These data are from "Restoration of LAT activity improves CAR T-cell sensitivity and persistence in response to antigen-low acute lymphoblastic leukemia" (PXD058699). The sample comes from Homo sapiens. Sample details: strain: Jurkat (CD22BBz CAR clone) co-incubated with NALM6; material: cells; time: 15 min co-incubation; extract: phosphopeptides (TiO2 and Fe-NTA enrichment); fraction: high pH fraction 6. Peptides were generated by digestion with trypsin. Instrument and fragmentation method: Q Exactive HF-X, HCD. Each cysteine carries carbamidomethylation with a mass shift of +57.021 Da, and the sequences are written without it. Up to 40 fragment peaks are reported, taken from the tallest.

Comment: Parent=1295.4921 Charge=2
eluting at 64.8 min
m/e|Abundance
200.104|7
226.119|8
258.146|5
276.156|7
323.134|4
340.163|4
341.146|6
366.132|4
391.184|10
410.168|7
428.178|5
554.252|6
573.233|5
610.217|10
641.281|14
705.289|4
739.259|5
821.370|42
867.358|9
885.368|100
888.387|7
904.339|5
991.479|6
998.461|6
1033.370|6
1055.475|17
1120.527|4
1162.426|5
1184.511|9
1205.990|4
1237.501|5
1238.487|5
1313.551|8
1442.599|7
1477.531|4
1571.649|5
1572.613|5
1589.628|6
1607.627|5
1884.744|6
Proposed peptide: QASASYDS[+79.9663]EEEEEGLPM[+15.9949]SYDEK, fairly high
Matched intensity: 79% | Backbone bonds with an ion: 12 of 21 | Protein: Bromodomain-containing protein 3 (BRD3, Q15059) | Protein positions: 556-577 | Neutral mass: 2588.970 Da
Labelled peaks: 200.10 -> b2, 258.15 -> y2-H2O, 276.16 -> y2, 340.16 -> b4-H2O, 341.15 -> b4-NH3, 366.13 -> int(SYD), 391.18 -> y3, 428.18 -> b5-NH3, 554.25 -> y4, 610.22 -> int(PM[+15.9949]SYD), 641.28 -> y5, 705.29 -> b7-H2O, 739.26 -> int(PM[+15.9949]SYDE), 821.37 -> y7-CH4SO, 867.36 -> y7-H2O, 885.37 -> y7, 991.48 -> y9-CH4SO, 998.46 -> y8, 1055.48 -> y9, 1184.51 -> y10, 1313.55 -> y11, 1442.60 -> y12, 1571.65 -> y13, 1607.63 -> b15-H3PO4, 1884.74 -> y16-H3PO4